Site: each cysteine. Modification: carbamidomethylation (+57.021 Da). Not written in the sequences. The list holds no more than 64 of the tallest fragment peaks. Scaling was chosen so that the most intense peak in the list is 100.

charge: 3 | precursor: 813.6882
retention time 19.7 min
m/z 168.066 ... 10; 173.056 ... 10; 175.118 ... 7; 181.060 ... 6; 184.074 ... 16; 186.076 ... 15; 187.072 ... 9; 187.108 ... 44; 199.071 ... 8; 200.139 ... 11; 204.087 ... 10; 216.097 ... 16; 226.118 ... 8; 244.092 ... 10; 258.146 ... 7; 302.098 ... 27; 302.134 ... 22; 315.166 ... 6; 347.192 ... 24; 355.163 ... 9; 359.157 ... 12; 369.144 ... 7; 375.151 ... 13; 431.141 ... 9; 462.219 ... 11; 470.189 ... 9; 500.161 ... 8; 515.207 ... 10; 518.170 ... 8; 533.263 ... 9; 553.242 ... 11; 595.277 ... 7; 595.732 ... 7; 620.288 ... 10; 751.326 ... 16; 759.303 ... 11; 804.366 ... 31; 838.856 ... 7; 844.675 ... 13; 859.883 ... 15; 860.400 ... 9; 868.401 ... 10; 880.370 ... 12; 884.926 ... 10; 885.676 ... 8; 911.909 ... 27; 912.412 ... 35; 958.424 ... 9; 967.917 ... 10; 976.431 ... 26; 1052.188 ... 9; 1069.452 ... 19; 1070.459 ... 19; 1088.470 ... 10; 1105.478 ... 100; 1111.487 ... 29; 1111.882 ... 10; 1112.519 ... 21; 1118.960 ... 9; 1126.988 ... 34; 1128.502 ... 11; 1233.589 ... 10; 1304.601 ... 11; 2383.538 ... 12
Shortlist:
* SVDGEESQSTDAKPQEMSADAEK | 99%
PTMs: none
Elemental formula: C96H155N27O45S
Explained intensity: 67%
Backbone bonds with an ion: 16 of 22
Neutral mass: 2438.043 Da
Residues the ladder does not order: S1-V2, S9-D11, P14-Q15, A21-K23
Fragment ions: 173.056 (internal DG), 187.072 (internal GE), 187.108 (b2), 200.139 (internal AK), 216.097 (internal SQ), 226.118 (internal PQ), 258.146 (y2-H2O), 302.098 (internal DGE), 302.134 (b3), 315.166 (internal DAK), 347.192 (y3), 355.163 (internal PQE), 359.157 (b4), 375.151 (internal STDA), 431.141 (internal DGEE), 462.219 (y4), 470.189 (b5-H2O), 533.263 (y5), 553.242 (y10^2), 620.288 (y6), 751.326 (y7), 804.366 (y15^2), 859.883 (y16-NH3^2), 868.401 (y16^2), 880.370 (y8), 911.909 (y17^2), 912.412 (y17^2 iso1), 967.917 (y18-NH3^2), 976.431 (y18^2), 1069.452 (y20^2), 1088.470 (y10-NH3), 1105.478 (y10), 1126.988 (y21^2), 1233.589 (y11), 1304.601 (y12)

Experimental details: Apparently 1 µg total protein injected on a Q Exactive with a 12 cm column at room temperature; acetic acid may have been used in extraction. The digesting enzyme was trypsin. Fragmentation mode: HCD.